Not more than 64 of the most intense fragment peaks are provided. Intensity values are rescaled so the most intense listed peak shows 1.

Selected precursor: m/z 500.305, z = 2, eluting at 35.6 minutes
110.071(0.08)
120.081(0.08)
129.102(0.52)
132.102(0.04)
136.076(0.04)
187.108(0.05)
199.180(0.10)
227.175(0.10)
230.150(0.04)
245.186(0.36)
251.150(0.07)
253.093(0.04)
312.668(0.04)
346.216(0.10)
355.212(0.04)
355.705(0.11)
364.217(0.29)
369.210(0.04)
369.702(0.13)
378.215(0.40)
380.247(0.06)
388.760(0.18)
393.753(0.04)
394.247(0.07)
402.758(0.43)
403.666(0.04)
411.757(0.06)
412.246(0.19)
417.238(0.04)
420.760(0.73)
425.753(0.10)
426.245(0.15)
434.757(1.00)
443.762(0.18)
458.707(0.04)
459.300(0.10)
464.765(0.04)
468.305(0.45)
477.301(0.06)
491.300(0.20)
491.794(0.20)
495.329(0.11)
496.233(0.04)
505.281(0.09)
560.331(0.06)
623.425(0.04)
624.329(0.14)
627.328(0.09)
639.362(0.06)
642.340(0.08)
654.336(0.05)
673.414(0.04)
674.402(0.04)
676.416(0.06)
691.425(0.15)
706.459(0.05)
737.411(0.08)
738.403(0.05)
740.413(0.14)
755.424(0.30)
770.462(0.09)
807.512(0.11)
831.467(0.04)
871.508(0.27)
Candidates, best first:
1. KTM[Oxidation]KHLLL: 0.99
Chemical formula: C45H82N12O11S
Monoisotopic mass: 998.5947 Da
Backbone bonds with an ion: 7 of 7
Protein match: Fibrinogen beta chain (FGB, P02675)
Organism: Homo sapiens
Residues the ladder does not order: none
Interpreted peaks: 434.76 b7++; 468.31 prec-CH4SO++; 378.22 b6++; 245.19 y2; 755.42 b6; 871.51 y7; 491.79 prec-NH3++; 491.30 prec-H2O++; 691.43 b6-CH4SO; 426.25 b7-NH3++; 624.33 b5-H2O; 369.70 b6-NH3++; 807.51 y7-CH4SO; 495.33 y4; 227.18 y2-H2O; 425.75 b7-H2O++; 770.46 y6; 505.28 b4; 110.07 immonium H; 737.41 b6-H2O; 642.34 b5; 251.15 internal HL; 706.46 y6-CH4SO; 738.40 b6-NH3; 132.10 y1; 369.21 b6-H2O++; 230.15 b2; 623.43 y5; 312.67 b5-H2O++

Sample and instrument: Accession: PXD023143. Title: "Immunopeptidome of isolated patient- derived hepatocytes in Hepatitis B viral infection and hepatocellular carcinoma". The sample comes from Homo sapiens. The sample: extract: HLA-I bound peptides (immunoprecipitation). The spectra come from peptides that were not subjected to protease digestion. The instrument in this experiment was Orbitrap Fusion Lumos; ions were fragmented by HCD.